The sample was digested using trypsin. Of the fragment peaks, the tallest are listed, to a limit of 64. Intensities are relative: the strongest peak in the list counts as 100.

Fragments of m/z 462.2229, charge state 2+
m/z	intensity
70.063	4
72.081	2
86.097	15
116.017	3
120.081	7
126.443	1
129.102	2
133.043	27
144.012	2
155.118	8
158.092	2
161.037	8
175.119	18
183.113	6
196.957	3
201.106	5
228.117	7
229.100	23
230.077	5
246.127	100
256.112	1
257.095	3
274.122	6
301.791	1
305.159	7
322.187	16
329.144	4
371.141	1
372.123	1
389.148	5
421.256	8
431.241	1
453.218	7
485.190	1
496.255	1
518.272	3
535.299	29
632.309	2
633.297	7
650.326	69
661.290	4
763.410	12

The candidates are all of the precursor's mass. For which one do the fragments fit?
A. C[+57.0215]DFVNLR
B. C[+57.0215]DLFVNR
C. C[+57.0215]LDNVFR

Option C.

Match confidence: 0.99
Assigned peaks:
a2: 246.127
y5: 650.326
y4: 535.299
a1: 133.043
y1: 175.119
y2: 322.187
immonium L/I: 86.097
y6: 763.410
y3: 421.256
y2-NH3: 305.159
y5-NH3: 633.297
precursor-H2O^2+: 453.218
immonium F: 120.081
b2: 274.122
internal-DN: 230.077
b3: 389.148
internal-DNV: 329.144
y4-NH3: 518.272
y1-NH3: 158.092
immonium V: 72.081
y5-H2O: 632.309
b2-H2O: 256.112
b3-H2O: 371.141